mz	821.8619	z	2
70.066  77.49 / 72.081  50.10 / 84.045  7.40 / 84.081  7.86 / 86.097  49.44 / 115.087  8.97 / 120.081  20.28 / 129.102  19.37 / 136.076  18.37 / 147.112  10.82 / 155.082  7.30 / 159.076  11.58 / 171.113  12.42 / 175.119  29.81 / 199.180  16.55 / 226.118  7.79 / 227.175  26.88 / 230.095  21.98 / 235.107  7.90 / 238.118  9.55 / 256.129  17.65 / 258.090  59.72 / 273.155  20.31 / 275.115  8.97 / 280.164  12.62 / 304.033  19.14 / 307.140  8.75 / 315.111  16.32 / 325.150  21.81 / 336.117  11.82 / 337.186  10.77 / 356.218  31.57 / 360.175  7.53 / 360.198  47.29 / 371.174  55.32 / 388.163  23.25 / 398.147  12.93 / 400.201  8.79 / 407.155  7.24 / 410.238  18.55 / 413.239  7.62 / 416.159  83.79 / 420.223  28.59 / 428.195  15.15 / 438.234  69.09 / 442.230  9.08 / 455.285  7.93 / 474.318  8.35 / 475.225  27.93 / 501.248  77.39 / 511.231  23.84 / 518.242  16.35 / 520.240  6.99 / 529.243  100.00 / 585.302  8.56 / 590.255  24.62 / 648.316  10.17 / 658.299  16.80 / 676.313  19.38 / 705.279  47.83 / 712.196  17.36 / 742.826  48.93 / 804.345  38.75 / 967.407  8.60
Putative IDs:
* TGPC(cam)IFYVDDDGQR (prob. 99%)
Formula: C70H103N19O25S | Monoisotopic mass: 1641.7093 Da | Precursor mass error: -0.0 ppm | Matched intensity: 70% | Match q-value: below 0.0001 | Protein: proteasome endopeptidase complex (CNAG_05770, J9VWK9) | Protein positions: 220-233 | Neutral mass: 1641.709 Da | Residues the ladder does not order: T1-G2, G12-Q13
Fragment matches: b5 529.243; b4 416.159; P immonium 70.066; a5 501.248; int(PC(cam)) 258.090; int(PC(cam)I) 371.174; V immonium 72.081; L/I immonium 86.097; y12^2 742.826; y6 705.279; y3 360.198; y7 804.345; y1 175.119; y4 475.225; y5 590.255; b5-18 511.231; a4 388.163; int(PC(cam)-28) 230.095; F immonium 120.081; b6 676.313; Y immonium 136.076; b3 256.129; b6-18 658.299; int(PC(cam)IF) 518.242; int(GPC(cam)) 315.111; int(GPC(cam)I) 428.195; b4-18 398.147; b2 159.076; a6 648.316; b3-18 238.118; y8 967.407; Q-17 immonium 84.045; int(GP) 155.082

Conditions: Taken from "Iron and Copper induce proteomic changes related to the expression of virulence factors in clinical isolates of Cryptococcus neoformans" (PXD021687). Organism of origin: Cryptococcus neoformans VNI. Sample details: strain: clinical isolate 2807 (VNI); material: cytoplasmic protein extract of yeast cells; medium: minimal medium. Proteolysis: trypsin. Instrument used: Q Exactive HF.